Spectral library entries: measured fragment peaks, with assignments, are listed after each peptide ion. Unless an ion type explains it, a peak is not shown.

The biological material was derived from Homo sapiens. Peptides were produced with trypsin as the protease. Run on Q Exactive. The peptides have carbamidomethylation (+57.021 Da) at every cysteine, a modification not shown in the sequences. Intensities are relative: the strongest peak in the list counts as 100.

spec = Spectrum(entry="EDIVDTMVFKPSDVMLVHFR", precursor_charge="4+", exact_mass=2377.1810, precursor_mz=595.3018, peak_list=[
    (102.055,21,"a1+"),
    (104.053,75,"imm. M"),
    (110.072,19,"imm. H"),
    (120.081,38,"imm. F"),
    (175.119,22,"y1+"),
    (217.081,46,"a2+"),
    (227.066,42,"b2-H2O+"),
    (230.127,23,"y3++"),
    (245.077,53,"b2+"),
    (279.660,21,"y4++"),
    (316.150,19,"int. VDT"),
    (322.187,22,"y2+"),
    (330.111,27,"int. DTM-H2O"),
    (340.151,24,"b3-H2O+"),
    (348.122,34,"int. DTM"),
    (399.184,16,"int. PSDV"),
    (447.192,30,"int. VDTM"),
    (459.246,70,"y3+"),
    (558.315,74,"y4+"),
    (600.814,53,"y10++"),
    (641.322,11,"y16+++"),
    (664.857,24,"y11++"),
    (671.400,72,"y5+"),
    (738.390,23,"y12++"),
    (787.927,11,"y13++"),
    (802.443,42,"y6+"),
    (853.444,27,"y14++"),
    (1200.622,100,"y10+")
])
How sure: 99%

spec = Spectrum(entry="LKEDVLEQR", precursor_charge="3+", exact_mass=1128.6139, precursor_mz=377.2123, peak_list=[
    (102.055,16,"imm. E"),
    (158.092,13,"y1-NH3+"),
    (175.119,45,"y1+"),
    (242.186,12,"b2+"),
    (243.632,11,"b4++"),
    (286.151,17,"y2-NH3+"),
    (303.178,69,"y2+"),
    (344.145,8,"int. EDV"),
    (353.220,6,"b3-H2O+"),
    (371.231,10,"b3+"),
    (373.171,7,"int. KED"),
    (414.209,31,"y3-H2O+"),
    (415.195,9,"y3-NH3+"),
    (432.220,100,"y3+"),
    (472.238,11,"int. KEDV"),
    (486.255,20,"b4+"),
    (545.304,36,"y4+"),
    (557.332,8,"a5+"),
    (585.324,21,"b5+")
])
How sure: 98%

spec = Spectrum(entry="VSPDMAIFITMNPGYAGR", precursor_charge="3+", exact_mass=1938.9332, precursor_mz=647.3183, peak_list=[
    (104.053,38,"imm. M"),
    (120.081,40,"imm. F"),
    (136.076,21,"imm. Y"),
    (155.082,5,"int. PG"),
    (159.113,22,"a2+"),
    (175.120,15,"y1+"),
    (187.108,16,"b2+"),
    (212.103,17,"int. NP"),
    (213.087,19,"int. PD"),
    (233.095,9,"int. TM"),
    (310.661,28,"y6++"),
    (344.128,13,"int. PDM"),
    (347.140,7,"int. TMN"),
    (415.165,28,"int. PDMA"),
    (466.242,10,"y4+"),
    (523.262,23,"y5+"),
    (528.250,20,"int. PDMAI"),
    (601.266,8,"b6+"),
    (620.315,100,"y6+"),
    (675.320,20,"int. PDMAIF"),
    (714.347,13,"b7+"),
    (717.330,5,"y7-NH3+"),
    (734.357,48,"y7+"),
    (861.410,7,"b8+"),
    (865.394,19,"y8+"),
    (966.445,26,"y9+")
])
How sure: 99%

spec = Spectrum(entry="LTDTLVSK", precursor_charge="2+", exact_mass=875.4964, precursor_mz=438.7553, peak_list=[
    (129.102,79,"y1-H2O+"),
    (130.086,40,"y1-NH3+"),
    (147.113,52,"y1+"),
    (187.108,6,"int. VS"),
    (187.144,96,"a2+"),
    (189.087,8,"int. TD-CO"),
    (197.129,14,"b2-H2O+"),
    (215.139,58,"b2+"),
    (216.133,11,"y2-H2O+"),
    (217.082,16,"int. TD"),
    (234.145,63,"y2+"),
    (300.117,9,"int. TDT-H2O"),
    (312.155,39,"b3-H2O+"),
    (318.130,18,"int. TDT"),
    (330.166,31,"b3+"),
    (333.213,44,"y3+"),
    (413.204,17,"b4-H2O+"),
    (429.238,8,"int. DTLV"),
    (431.214,21,"b4+"),
    (446.296,14,"y4+"),
    (547.346,34,"y5+"),
    (644.359,9,"y6-H2O+"),
    (662.372,92,"y6+"),
    (745.412,10,"y7-H2O+"),
    (763.420,100,"y7+")
])
How sure: 99%